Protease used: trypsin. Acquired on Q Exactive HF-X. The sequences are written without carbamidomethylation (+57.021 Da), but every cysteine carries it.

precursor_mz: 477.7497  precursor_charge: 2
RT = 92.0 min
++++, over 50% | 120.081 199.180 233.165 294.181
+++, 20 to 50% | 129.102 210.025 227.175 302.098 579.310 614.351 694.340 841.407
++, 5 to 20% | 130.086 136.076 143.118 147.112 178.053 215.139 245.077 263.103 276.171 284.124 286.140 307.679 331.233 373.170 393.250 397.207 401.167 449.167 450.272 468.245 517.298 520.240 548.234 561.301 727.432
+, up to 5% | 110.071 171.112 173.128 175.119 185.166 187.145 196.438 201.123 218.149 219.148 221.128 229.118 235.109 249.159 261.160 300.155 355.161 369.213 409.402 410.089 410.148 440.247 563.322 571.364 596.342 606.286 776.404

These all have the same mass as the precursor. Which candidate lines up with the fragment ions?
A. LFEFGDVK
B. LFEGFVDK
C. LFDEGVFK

Which one? C, LFDEGVFK.

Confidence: 99%
Peak labels: 120.081 immonium F; 129.102 y1-H2O; 130.086 y1-NH3; 147.112 y1; 233.165 a2; 235.109 internal FD-CO; 245.077 internal DE; 261.160 b2; 263.103 internal FD; 276.171 y2-H2O; 286.140 internal EGV; 294.181 y2; 302.098 internal DEG; 393.250 y3; 401.167 internal DEGV; 449.167 internal FDEG; 450.272 y4; 561.301 y5-H2O; 579.310 y5; 694.340 y6; 841.407 y7